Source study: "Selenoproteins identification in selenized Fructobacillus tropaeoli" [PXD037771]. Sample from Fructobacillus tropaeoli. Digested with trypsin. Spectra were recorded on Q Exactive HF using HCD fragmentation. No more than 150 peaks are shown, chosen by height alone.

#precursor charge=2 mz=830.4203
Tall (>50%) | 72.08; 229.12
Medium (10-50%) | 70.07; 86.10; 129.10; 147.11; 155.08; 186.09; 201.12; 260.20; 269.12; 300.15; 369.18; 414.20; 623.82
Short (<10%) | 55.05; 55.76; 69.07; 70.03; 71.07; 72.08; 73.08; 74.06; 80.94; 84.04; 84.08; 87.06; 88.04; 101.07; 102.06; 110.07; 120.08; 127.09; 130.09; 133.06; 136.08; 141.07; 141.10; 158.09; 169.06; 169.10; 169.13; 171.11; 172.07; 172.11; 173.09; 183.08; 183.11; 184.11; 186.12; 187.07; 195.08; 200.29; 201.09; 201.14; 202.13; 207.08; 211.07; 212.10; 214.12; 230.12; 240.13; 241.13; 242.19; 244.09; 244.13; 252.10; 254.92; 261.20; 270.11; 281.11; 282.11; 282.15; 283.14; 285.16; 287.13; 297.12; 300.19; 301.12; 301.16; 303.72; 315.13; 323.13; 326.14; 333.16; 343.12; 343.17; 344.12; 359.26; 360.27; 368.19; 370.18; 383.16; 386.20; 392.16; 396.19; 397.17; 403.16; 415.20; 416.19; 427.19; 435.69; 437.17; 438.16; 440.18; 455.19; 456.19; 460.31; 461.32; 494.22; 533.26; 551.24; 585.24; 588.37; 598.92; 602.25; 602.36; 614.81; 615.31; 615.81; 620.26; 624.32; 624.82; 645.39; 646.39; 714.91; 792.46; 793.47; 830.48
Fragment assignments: 70.07 (imm(P)) | 71.07 (imm(P) isotope) | 72.08 (imm(V)) | 73.08 (imm(V) isotope) | 74.06 (imm(T)) | 84.04 (imm(E-H2O)) | 84.08 (imm(K-NH3)) | 86.10 (imm(L/I)) | 87.06 (imm(N)) | 101.07 (imm(Q)) | 102.06 (imm(E)) | 120.08 (imm(F)) | 127.09 (int. PG-CO) | 129.10 (y1-H2O) | 130.09 (y1-NH3) | 147.11 (y1) | 155.08 (int. PG) | 158.09 (int. AN-CO) | 169.06 (int. GE-H2O) | 172.07 (int. GN) | 173.09 (int. EA-CO) | 183.08 (int. EA-H2O) | 184.11 (int. NP-CO) | 186.09 (int. AN) | 187.07 (int. GE) | 201.09 (int. EA) | 201.12 (a2) | 202.13 (a2 isotope) | 212.10 (int. NP) | 229.12 (b2) | 230.12 (b2 isotope) | 242.19 (y2-H2O) | 260.20 (y2) | 261.20 (y2 isotope) | 269.12 (int. NPG) | 282.15 (b3-H2O) | 283.14 (int. ANP) | 287.13 (int. GQT) | 297.12 (int. EAN-H2O) | 300.15 (b3) | 301.16 (b3 isotope) | 315.13 (int. EAN) | 333.16 (int. FGQ) | 359.26 (y3) | 360.27 (y3 isotope) | 383.16 (int. NPGN) | 386.20 (a4) | 396.19 (b4-H2O) | 397.17 (b4-NH3) | 414.20 (b4) | 415.20 (b4 isotope) | 455.19 (int. PGNGE) | 456.19 (int. PGNGE isotope) | 460.31 (y4) | 461.32 (y4 isotope) | 494.22 (b5-NH3) | 551.24 (b6-NH3) | 588.37 (y5) | 602.25 (int. PGNGEF) | 614.81 (y12-H2O^2) | 615.31 (y12-NH3^2) | 623.82 (y12^2) | 624.32 (y12^2 isotope) | 624.82 (y12^2 2nd isotope) | 645.39 (y6) | 792.46 (y7) | 793.47 (y7 isotope)
Putative IDs:
- VEANPGNGEFGQTVIK (prob. 99%)
Modifications: none
Precursor error: -0.2 ppm
Backbone bonds with an ion: 10 of 15
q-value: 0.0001
From protein: GMP synthase [glutamine-hydrolyzing] (guaA, A0ABN9YSB5)
Location: 98-113
Protein's organism: Fructobacillus tropaeoli
Neutral mass: 1658.826 Da